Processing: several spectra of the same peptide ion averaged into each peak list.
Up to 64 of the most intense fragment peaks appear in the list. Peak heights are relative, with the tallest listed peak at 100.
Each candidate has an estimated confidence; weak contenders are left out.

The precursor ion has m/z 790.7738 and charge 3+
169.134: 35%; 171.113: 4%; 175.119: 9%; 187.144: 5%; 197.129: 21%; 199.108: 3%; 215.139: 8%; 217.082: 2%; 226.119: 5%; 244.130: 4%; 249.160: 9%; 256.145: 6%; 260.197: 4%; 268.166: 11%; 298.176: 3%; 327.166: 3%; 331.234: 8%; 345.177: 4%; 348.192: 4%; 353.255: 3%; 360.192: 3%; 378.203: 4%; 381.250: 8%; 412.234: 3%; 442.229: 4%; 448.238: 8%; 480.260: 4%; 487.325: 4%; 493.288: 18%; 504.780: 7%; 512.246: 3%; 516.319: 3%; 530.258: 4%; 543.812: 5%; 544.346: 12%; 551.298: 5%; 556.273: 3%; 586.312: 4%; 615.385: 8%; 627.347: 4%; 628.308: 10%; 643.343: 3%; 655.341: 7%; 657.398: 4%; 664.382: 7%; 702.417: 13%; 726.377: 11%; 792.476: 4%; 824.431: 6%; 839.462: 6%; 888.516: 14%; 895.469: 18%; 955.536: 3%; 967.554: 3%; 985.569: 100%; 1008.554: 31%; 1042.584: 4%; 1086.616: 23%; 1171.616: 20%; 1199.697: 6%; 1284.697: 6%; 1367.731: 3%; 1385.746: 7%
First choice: TDKPWPVALYLTPVSSAGGVAIK
Probability: 99%
Modifications: none; Molecular formula: C111H176N26O31; Calculated mass: 2369.2995 Da; Intensity explained: 85%; Taxon: Escherichia coli
Annotation:
169.134: 35% = internal-PV-CO; 171.113: 4% = internal-VA; 175.119: 9% = unknown; 187.144: 5% = internal-LT-CO; 197.129: 21% = internal-PV; 199.108: 3% = internal-TP; 215.139: 8% = internal-LT; 217.082: 2% = b2; 226.119: 5% = unknown; 244.130: 4% = internal-DK; 249.160: 9% = unknown; 256.145: 6% = unknown; 260.197: 4% = y2; 268.166: 11% = internal-PVA; 298.176: 3% = internal-TPV; 327.166: 3% = b3-H2O; 331.234: 8% = y3; 345.177: 4% = b3; 348.192: 4% = internal-ALY; 353.255: 3% = unknown; 360.192: 3% = internal-YLT-H2O; 378.203: 4% = internal-YLT; 381.250: 8% = internal-PVAL; 412.234: 3% = internal-KPW; 442.229: 4% = b4; 448.238: 8% = b8^2+; 480.260: 4% = internal-PWPV; 487.325: 4% = y5; 493.288: 18% = y11^2+; 504.780: 7% = b9^2+; 512.246: 3% = unknown; 516.319: 3% = unknown; 530.258: 4% = unknown; 543.812: 5% = y12^2+; 544.346: 12% = y6; 551.298: 5% = internal-PWPVA; 556.273: 3% = unknown; 586.312: 4% = b10^2+; 615.385: 8% = y7; 627.347: 4% = unknown; 628.308: 10% = b5; 643.343: 3% = unknown; 655.341: 7% = unknown; 657.398: 4% = internal-PVALYL; 664.382: 7% = internal-PWPVAL; 702.417: 13% = y8; 726.377: 11% = unknown; 792.476: 4% = unknown; 824.431: 6% = b7; 839.462: 6% = unknown; 888.516: 14% = y10; 895.469: 18% = b8; 955.536: 3% = unknown; 967.554: 3% = y11-H2O; 985.569: 100% = y11; 1008.554: 31% = b9; 1042.584: 4% = unknown; 1086.616: 23% = y12; 1171.616: 20% = b10; 1199.697: 6% = y13; 1284.697: 6% = b11; 1367.731: 3% = b12-H2O; 1385.746: 7% = b12

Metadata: The sample was taken from Escherichia coli. The fragments were produced by HCD.